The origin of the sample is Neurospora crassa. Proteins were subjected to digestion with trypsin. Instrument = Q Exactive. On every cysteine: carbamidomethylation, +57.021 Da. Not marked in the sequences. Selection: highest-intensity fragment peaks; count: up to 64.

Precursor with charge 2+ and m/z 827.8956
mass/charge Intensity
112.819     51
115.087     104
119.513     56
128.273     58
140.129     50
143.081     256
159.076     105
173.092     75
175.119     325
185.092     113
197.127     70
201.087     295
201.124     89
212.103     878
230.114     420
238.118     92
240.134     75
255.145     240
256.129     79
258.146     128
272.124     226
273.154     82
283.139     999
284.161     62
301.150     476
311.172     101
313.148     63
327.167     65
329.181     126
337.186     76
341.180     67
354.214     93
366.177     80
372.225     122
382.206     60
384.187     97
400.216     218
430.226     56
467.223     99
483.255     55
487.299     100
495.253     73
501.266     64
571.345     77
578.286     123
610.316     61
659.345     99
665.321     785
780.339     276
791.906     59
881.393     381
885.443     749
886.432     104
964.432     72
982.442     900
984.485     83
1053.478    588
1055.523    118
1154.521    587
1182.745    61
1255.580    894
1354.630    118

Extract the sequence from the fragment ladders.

A precursor at m/z 827.8956 with charge 2+ means a neutral mass of 1653.777 Da.

We read the y series from the C-terminus, starting from water plus a proton (19.018):
y1 175.119: +156.101 = R
y? 578.286: +403.167 = a gap, left open
y? 665.321: +87.035 = S
y? 780.339: +115.018 = D
y? 881.393: +101.054 = T
y? 982.442: +101.049 = T
y? 1053.478: +71.036 = A
y? 1154.521: +101.043 = T
y? 1255.580: +101.059 = T
y? 1354.630: +99.050 = V
MH+ - last y ion: 300.15 = a gap, left open

b ladder from the N-terminus, baseline proton = 1.007:
b2 143.081: +142.074 = a gap consistent with A + A
b3 230.114: +87.033 = S
b4 301.150: +71.036 = A
b5 400.216: +99.066 = V
b6 501.266: +101.050 = T

Combined: [142.074]SAVTTATTDS[403.167]R. These steps give only the mass of each gap.

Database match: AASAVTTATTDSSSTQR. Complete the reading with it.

The gap of 142.074 is AA, calculated 142.074.
The gap of 403.167 is SSTQ, calculated 403.170.
Total: 1653.781 Da calculated, 1653.777 Da from the precursor.

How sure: 0.99
Fragment matches: {"b4-H2O": 283.139, "y9": 982.442, "y12": 1255.580, "b3-H2O": 212.103, "y6": 665.321, "y10": 1053.478, "y11": 1154.521, "b4": 301.150, "b3": 230.114, "y8": 881.393, "y1": 175.119, "y7": 780.339, "b2": 143.081, "b5": 400.216, "internal SAV": 258.146, "internal ASAV": 329.181, "y5": 578.286, "a5": 372.225, "y13": 1354.630, "internal AS": 159.076, "a2": 115.087, "internal VT": 201.124, "a4": 273.154, "internal SAV-H2O": 240.134, "internal TA": 173.092, "y9-H2O": 964.432, "b6": 501.266, "b5-H2O": 382.206, "b6-H2O": 483.255}